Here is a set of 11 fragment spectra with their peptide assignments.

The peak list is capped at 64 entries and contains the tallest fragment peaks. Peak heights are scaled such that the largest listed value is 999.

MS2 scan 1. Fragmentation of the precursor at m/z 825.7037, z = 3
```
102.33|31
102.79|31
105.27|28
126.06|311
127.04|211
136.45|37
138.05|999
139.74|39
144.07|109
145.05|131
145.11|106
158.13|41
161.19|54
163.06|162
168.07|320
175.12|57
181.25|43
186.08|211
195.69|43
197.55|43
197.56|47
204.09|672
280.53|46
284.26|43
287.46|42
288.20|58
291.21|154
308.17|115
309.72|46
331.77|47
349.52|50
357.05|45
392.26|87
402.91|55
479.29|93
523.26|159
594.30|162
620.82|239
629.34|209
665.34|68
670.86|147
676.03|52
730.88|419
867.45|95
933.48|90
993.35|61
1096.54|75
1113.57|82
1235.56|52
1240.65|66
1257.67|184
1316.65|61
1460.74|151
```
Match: (+144.10)-YSQAAN(+1216.42)STK(+144.10) selected as M+1 [0.90]
Species: Mus musculus
Annotated peaks:
mz,ion
138.05,HexNAc fragment
204.09,HexNAc
730.88,Y1^2
168.07,HexNAc-2H2O
186.08,HexNAc-H2O
629.34,Y0^2
1257.67,Y0
594.30,b4
523.26,b3
291.21,y1
1460.74,Y1
308.17,b1
144.07,HexNAc fragment
145.11,whole tag
479.29,y3
933.48,y8-17
392.26,y2
665.34,b5

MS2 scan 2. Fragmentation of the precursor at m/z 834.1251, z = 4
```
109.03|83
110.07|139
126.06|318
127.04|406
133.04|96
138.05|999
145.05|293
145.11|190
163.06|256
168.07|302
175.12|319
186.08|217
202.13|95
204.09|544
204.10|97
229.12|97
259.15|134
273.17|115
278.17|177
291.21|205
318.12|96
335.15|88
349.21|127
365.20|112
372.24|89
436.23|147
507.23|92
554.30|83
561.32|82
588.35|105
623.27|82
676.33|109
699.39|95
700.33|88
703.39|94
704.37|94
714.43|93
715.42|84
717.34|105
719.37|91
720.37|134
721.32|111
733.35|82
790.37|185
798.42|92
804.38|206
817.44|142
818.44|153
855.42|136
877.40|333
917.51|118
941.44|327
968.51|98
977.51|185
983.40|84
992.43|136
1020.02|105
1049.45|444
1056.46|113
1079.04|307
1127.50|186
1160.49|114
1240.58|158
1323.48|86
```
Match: (+144.10)-N(+1378.48)ISGVVLADHSGSFHNR selected as M+1 [0.90]
Species: Mus musculus
Annotated peaks:
mz,ion
138.05,HexNAc fragment
204.09,HexNAc
941.44,y8
175.12,y1
1079.04,Y1^2
168.07,HexNAc-2H2O
186.08,HexNAc-H2O
804.38,y7
145.11,whole tag
1127.50,y10
977.51,Y0^2
1240.58,y11
110.07,immonium H
259.15,b1
1056.46,y9
717.34,y6
714.43,b6
372.24,b2

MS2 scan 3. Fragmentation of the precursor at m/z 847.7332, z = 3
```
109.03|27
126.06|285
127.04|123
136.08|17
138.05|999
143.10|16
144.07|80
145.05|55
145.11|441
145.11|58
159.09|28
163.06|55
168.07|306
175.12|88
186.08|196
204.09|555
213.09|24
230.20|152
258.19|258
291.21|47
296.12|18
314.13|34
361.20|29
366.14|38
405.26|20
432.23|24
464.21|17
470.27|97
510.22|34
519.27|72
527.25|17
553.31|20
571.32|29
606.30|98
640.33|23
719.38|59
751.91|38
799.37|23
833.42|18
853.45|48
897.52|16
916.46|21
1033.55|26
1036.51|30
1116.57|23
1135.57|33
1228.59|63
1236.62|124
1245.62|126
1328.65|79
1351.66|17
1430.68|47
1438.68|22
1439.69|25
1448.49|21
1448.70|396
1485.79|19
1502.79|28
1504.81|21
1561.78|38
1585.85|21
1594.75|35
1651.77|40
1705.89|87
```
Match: (+144.10)-IPDTVNLSSAWR plus an N-glycan near 1038 Da; its composition is open [0.90]
Annotated peaks:
mz,ion
138.05,HexNAc fragment
204.09,HexNAc
145.11,whole tag
168.07,HexNAc-2H2O
258.19,b1
186.08,HexNAc-H2O
230.20,a1
1245.62,y11
606.30,y5
470.27,b3
175.12,y1
1705.89,Y1
144.07,HexNAc fragment
519.27,y4
1228.59,y11-17
719.38,y6
853.45,Y1^2
366.14,HexHexNAc
751.91,Y0^2
314.13,internal PDT
571.32,b4
361.20,y2
159.09,immonium W
1033.55,y9
432.23,y3
213.09,internal PD
640.33,internal PDTVNL
553.31,b4-18
296.12,internal PDT-18
833.42,y7
527.25,internal PDTVN
897.52,b7

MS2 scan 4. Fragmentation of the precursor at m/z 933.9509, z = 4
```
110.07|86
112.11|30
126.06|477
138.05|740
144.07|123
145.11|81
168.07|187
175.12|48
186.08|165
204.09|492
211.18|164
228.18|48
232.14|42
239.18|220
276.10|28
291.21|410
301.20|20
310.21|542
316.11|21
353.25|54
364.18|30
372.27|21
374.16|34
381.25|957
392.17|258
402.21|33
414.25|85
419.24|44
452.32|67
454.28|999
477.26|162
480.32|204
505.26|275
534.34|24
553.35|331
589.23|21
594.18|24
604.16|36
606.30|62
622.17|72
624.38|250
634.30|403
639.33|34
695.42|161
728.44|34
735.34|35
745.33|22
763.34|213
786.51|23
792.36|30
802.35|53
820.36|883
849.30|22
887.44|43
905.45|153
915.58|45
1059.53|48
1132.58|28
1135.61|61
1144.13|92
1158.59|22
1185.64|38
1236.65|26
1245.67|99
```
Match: (+144.10)-VGVNK(+144.10)NQTVTATFGYPFR plus an N-glycan near 1445 Da; its composition is open, taking the precursor as the M+1 isotope peak [0.90]
Annotated peaks:
mz,ion
138.05,HexNAc fragment
204.09,HexNAc
168.07,HexNAc-2H2O
186.08,HexNAc-H2O
144.07,HexNAc fragment
1245.67,Y1^2
1144.13,Y0^2
145.11,whole tag
175.12,y1
1059.53,y9
419.24,y3
887.44,y7
639.33,y5
402.21,y3-17
786.51,b5
1158.59,y10
372.27,a3
301.20,b2

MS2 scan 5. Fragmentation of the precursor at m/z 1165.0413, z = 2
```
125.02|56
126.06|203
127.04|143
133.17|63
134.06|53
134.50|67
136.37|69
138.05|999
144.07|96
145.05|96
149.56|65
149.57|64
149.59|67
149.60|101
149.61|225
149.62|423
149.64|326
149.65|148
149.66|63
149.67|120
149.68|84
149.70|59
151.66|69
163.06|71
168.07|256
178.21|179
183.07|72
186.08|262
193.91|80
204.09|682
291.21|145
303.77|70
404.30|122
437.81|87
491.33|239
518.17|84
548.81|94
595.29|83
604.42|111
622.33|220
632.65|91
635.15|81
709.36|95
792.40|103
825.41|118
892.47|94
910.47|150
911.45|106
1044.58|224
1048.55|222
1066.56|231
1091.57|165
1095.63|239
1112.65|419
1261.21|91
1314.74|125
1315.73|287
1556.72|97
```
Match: (+144.10)-YSN(+1216.42)LSLK(+144.10) [0.90]
Species: Mus musculus
Annotated peaks:
mz,ion
138.05,HexNAc fragment
204.09,HexNAc
1112.65,Y0
1315.73,Y1
186.08,HexNAc-H2O
168.07,HexNAc-2H2O
491.33,y3
622.33,b4
291.21,y1
404.30,y2
604.42,y4
144.07,HexNAc fragment
709.36,b5

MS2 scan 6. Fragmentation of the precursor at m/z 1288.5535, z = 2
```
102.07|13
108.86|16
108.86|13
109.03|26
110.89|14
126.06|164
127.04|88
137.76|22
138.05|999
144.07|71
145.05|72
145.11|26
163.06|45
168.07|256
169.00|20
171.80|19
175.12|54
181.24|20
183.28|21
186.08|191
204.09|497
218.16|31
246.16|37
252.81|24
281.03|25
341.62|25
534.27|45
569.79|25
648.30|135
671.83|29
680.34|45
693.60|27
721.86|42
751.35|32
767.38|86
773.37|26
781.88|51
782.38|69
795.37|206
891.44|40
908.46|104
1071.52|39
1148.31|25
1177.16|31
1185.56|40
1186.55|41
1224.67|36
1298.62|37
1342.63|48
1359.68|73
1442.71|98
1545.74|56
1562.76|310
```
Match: (+144.10)-TSSNNFIYN(+1216.42)R [0.90]
Species: Mus musculus
Annotated peaks:
mz,ion
138.05,HexNAc fragment
204.09,HexNAc
1562.76,Y1
168.07,HexNAc-2H2O
795.37,b6
186.08,HexNAc-H2O
648.30,b5
908.46,b7
767.38,a6
1359.68,Y0
144.07,HexNAc fragment
782.38,Y1^2 isotope
175.12,y1
781.88,Y1^2
680.34,Y0^2
534.27,b4
1185.56,b9
1071.52,b8
246.16,b1
218.16,a1
145.11,whole tag

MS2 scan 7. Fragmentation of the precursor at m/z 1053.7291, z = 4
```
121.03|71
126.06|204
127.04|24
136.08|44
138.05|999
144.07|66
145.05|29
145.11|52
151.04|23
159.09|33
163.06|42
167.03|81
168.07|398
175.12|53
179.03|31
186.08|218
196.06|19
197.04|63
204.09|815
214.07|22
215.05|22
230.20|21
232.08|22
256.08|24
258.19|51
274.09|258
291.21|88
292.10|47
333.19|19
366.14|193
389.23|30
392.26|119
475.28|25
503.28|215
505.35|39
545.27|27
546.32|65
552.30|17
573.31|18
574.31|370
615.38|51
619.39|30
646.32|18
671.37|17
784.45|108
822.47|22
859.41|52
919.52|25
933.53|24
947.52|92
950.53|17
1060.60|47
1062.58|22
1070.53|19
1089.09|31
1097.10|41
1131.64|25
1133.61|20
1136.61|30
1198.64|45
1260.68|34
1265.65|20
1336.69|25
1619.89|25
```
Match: (+144.10)-LMNAPLYLAEWQNITK(+144.10), glycosylated (about 2019 Da of glycan, composition uncertain) [0.90]
Annotated peaks:
mz,ion
138.05,HexNAc fragment
204.09,HexNAc
168.07,HexNAc-2H2O
574.31,b4
274.09,NeuAc-H2O
186.08,HexNAc-H2O
503.28,b3
366.14,HexHexNAc
392.26,y2
784.45,b6
947.52,b7
291.21,y1
144.07,HexNAc fragment
546.32,a4
145.11,whole tag
258.19,b1
1060.60,b8
292.10,NeuAc
1198.64,Y1^2
136.08,immonium Y
1097.10,Y0^2
505.35,y3
1260.68,b10
159.09,immonium W
389.23,b2
619.39,y4
1619.89,y12
1131.64,b9
919.52,a7
475.28,a3
933.53,y6
1062.58,y7
230.20,a1
1133.61,y8
671.37,b5

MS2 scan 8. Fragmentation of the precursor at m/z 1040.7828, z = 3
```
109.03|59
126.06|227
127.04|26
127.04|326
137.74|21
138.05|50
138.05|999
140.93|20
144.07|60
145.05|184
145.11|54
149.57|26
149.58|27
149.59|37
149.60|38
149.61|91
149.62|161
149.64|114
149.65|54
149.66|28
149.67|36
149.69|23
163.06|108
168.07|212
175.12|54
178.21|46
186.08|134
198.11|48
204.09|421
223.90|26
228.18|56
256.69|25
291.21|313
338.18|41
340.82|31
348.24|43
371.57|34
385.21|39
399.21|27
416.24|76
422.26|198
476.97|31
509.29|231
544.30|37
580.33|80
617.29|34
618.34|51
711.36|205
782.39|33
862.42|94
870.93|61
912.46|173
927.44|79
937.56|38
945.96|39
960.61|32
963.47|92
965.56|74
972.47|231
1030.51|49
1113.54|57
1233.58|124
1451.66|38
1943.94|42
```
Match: (+144.10)-RDQGN(+1378.48)VTDMASMK(+144.10) selected as M+1 [0.90]
Species: Mus musculus
Annotated peaks:
mz,ion
138.05,HexNAc fragment
204.09,HexNAc
291.21,y1
972.47,Y1^2
509.29,y3
168.07,HexNAc-2H2O
711.36,y5
422.26,y2
186.08,HexNAc-H2O
580.33,y4
927.44,y7
416.24,b2
870.93,Y0^2
144.07,HexNAc fragment
145.11,whole tag
1030.51,b8
1943.94,Y1
544.30,b3
399.21,b2-17

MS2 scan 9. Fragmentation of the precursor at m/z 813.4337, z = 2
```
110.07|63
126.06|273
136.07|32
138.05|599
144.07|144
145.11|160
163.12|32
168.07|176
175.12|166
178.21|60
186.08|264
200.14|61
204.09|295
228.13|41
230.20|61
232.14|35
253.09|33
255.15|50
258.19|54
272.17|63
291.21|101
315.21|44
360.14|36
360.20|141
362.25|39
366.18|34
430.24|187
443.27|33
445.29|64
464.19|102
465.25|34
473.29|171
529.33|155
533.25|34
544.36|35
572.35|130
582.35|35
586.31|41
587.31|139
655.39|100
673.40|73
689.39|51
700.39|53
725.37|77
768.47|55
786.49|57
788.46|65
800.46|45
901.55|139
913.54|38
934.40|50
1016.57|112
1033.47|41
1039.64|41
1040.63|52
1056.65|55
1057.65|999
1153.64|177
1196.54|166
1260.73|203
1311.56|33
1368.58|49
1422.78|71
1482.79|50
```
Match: (+144.10)-LSQVTLPR with O-linked sugar of composition HexNAc2Hex1 (+568.212 Da) (unlocalised) [0.90]
Annotated peaks:
mz,ion
1057.65,Y0
138.05,HexNAc fragment
204.09,HexNAc
186.08,HexNAc-H2O
1260.73,Y1
168.07,HexNAc-2H2O
473.29,b3
175.12,y1
145.11,whole tag
529.33,Y0^2
144.07,HexNAc fragment
572.35,b4
655.39,b5-18
673.40,b5
445.29,a3
272.17,y2
230.20,a1
200.14,internal QV-28
786.49,b6
768.47,b6-18
258.19,b1
255.15,y2-17
800.46,y7
228.13,internal QV
544.36,a4

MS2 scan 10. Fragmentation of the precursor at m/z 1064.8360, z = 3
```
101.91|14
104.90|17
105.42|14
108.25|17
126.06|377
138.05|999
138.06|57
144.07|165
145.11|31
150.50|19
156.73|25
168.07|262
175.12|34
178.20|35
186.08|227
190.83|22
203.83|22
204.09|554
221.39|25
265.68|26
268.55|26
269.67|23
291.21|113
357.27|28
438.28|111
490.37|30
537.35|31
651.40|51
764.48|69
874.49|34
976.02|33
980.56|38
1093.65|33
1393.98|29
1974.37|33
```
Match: (+144.10)-NGTHTLTDINVFK(+144.10) with an N-glycan of about 1445 Da, composition not settled [0.90]
Annotated peaks:
mz,ion
138.05,HexNAc fragment
204.09,HexNAc
168.07,HexNAc-2H2O
186.08,HexNAc-H2O
144.07,HexNAc fragment
291.21,y1
438.28,y2
764.48,y5
651.40,y4
980.56,y7
874.49,Y0^2
976.02,Y1^2
1093.65,y8
145.11,whole tag
537.35,y3

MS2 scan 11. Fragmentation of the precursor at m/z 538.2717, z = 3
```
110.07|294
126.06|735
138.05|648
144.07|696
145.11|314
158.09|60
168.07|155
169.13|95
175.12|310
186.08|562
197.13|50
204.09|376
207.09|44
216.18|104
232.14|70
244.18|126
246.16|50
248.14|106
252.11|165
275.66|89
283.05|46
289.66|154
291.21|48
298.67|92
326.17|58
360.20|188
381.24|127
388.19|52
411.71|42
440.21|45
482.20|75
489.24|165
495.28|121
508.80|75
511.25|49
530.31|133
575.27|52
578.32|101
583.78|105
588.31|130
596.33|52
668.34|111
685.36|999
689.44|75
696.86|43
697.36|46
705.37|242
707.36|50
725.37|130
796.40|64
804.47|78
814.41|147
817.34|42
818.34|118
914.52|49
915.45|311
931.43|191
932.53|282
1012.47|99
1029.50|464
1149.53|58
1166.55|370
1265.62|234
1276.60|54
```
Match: (+144.10)-VHNT(+203.08)EPVENAR [0.90]
Species: Mus musculus
Annotated peaks:
mz,ion
685.36,y6
144.07,HexNAc fragment
138.05,HexNAc fragment
186.08,HexNAc-H2O
1029.50,y9
204.09,HexNAc
1166.55,y10
145.11,whole tag
915.45,y8
175.12,y1
110.07,immonium H
705.37,Y0^2
360.20,y3
252.11,internal HN
489.24,y4
168.07,HexNAc-2H2O
289.66,b4-18^2
814.41,y7
588.31,y5
725.37,b5
381.24,b2
244.18,b1
495.28,b3
668.34,y6-17
248.14,b3^2
583.78,y10^2
216.18,a1
578.32,b4-18
1012.47,y9-17
169.13,internal PV-28
298.67,b4^2
482.20,internal HNTE
796.40,y7-18
158.09,y1-17
1149.53,y10-17
326.17,internal EPV
596.33,b4
575.27,y10-17^2
197.13,internal PV
707.36,b5-18
246.16,y2
511.25,internal PVENA
440.21,internal PVEN
411.71,b6^2

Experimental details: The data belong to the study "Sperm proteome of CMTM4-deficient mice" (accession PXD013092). The biological material was derived from Mus musculus. Recorded for this sample: material: sperm; itraq mix: Cmtm4 knockout and wild type. Protease for the digest: trypsin. Acquisition instrument: Q Exactive.